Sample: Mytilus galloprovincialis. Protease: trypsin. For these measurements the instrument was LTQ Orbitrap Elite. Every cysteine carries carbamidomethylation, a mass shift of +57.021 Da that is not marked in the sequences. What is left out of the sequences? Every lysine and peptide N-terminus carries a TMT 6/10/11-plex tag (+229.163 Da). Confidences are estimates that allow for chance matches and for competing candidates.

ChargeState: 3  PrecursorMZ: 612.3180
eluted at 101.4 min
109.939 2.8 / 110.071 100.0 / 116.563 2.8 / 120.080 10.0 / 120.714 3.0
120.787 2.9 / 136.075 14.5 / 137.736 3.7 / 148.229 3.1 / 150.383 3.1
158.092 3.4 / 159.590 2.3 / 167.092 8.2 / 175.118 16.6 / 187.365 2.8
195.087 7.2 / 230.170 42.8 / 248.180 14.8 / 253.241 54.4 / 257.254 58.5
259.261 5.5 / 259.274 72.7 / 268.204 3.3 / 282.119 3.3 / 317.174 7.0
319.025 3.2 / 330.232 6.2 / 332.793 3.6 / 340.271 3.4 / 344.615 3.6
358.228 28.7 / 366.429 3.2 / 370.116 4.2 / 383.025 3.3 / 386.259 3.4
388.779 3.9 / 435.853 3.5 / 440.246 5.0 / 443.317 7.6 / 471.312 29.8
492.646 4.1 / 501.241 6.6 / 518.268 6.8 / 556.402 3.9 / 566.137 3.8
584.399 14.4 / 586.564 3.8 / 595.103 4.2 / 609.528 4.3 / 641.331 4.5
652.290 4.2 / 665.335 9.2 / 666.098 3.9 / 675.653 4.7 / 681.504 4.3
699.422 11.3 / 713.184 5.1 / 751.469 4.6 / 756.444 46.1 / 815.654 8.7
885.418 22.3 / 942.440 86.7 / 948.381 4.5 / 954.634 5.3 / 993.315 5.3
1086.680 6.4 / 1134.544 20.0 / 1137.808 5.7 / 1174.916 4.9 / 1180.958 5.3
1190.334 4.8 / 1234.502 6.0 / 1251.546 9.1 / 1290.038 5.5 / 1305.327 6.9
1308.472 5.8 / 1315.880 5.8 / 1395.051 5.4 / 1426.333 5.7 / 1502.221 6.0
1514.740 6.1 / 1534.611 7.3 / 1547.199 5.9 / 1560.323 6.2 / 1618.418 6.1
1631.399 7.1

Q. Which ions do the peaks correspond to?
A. imm H = 110.071, imm F = 120.080, imm Y = 136.075, y1-NH3 = 158.092, internal-GH-CO = 167.092, y1 = 175.118, internal-GH = 195.087, whole tag = 230.170, a1 = 330.232, b1 = 358.228, a2 = 443.317, b2 = 471.312, y4-NH3 = 501.241, y4 = 518.268, a3 = 556.402, b3 = 584.399, y5 = 665.335, b4 = 699.422, b5 = 756.444, y7 = 885.418, y8 = 942.440, y11 = 1251.546

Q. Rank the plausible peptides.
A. QLLN[Deamidated]GHGGYFNTQR
Confidence: 0.99

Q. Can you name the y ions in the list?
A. y1, y4, y5, y7, y8 and y11.

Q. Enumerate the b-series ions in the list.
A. b1, b2, b3, b4 and b5.

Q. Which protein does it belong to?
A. Collagen, type XVIII, alpha (MGAL_10B039461, A0A8B6F802), residues 1260 to 1273.